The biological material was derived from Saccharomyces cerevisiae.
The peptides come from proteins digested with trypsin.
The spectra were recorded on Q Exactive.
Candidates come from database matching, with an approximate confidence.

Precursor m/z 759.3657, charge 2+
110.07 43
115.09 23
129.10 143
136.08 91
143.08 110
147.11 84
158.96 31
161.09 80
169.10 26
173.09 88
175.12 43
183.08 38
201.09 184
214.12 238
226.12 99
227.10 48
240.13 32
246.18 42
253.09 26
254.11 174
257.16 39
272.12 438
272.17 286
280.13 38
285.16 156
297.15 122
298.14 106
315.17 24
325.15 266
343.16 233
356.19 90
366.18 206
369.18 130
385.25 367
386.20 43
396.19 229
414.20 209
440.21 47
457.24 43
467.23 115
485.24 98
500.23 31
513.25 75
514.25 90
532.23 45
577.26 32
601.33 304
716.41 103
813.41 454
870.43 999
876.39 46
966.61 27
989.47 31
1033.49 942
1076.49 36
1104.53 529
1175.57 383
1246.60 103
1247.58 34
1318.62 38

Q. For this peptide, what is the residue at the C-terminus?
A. Residue: arginine (R).

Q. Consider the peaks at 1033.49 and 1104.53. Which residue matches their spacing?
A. Delta = 71.04; match: alanine (A) (residue mass 71.04).

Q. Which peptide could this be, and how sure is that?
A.
1. EAAAAAYGPDTDIPR [0.99]

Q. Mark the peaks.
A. {"y8": 870.43, "y9": 1033.49, "y10": 1104.53, "y7": 813.41, "b3": 272.12, "y11": 1175.57, "y3": 385.25, "y5": 601.33, "y2": 272.17, "b4-H2O": 325.15, "int AAA": 214.12, "b4": 343.16, "b5-H2O": 396.19, "b5": 414.20, "b2": 201.09, "b3-H2O": 254.11, "int AAAA": 285.16, "b6-H2O": 467.23, "int AA": 143.08, "y12": 1246.60, "b6": 485.24, "imm. Y": 136.08, "a2": 173.09, "y1": 175.12, "a6": 457.24, "a5": 386.20, "b2-H2O": 183.08, "a4": 315.17, "int AA-CO": 115.09}